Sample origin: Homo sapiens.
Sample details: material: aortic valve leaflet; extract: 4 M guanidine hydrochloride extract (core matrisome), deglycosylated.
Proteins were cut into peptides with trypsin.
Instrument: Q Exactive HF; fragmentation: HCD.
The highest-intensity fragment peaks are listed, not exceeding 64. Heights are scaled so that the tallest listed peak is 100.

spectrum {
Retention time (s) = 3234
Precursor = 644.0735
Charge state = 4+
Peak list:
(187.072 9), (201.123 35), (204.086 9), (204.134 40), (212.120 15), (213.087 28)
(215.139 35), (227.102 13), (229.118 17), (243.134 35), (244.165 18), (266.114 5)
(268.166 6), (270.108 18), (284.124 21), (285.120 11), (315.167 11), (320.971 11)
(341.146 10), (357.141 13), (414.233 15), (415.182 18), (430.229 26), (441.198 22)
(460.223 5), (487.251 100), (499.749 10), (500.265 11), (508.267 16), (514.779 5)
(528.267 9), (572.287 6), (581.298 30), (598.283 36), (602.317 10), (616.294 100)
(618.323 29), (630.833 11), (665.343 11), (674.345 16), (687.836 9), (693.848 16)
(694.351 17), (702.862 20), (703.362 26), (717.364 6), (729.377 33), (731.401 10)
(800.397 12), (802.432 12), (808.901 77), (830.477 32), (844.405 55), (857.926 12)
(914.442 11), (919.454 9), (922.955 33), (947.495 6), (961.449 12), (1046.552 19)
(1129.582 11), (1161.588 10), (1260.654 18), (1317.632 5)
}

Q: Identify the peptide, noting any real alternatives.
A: LEGDLKGPHVDVSGPDIDIEGPEGK, probability 99%

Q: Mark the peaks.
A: 204.134 (y(2)), 430.229 (y(4)), 487.251 (y(5)), 616.294 (y(6)), 729.377 (y(7)), 844.405 (y(8)), 243.134 (b(2)), 415.182 (b(4)), 528.267 (b(5)), 947.495 (b(9)), 1161.588 (b(11)), 581.298 (b(11)^2+), 1260.654 (b(12)), 630.833 (b(12)^2+), 674.345 (b(13)^2+), 702.862 (b(14)^2+), 808.901 (b(16)^2+), 922.955 (b(18)^2+), 315.167 (y(3)-H2O), 598.283 (y(6)-H2O), 514.779 (b(10)-H2O^2+), 665.343 (b(13)-H2O^2+), 693.848 (b(14)-H2O^2+), 694.351 (b(14)-NH3^2+), 914.442 (b(18)-NH3^2+), 215.139 (a(2)), 187.072 (int EG), 201.123 (int DL-CO), 213.087 (int PD), 227.102 (int PE), 229.118 (int DL), 266.114 (int EGP-H2O), 270.108 (int GPD), 284.124 (int EGP), 341.146 (int GPEG), 357.141 (int SGPD), 414.233 (int GDLK), 441.198 (int PDID), 703.362 (b(14)^2+ M+1)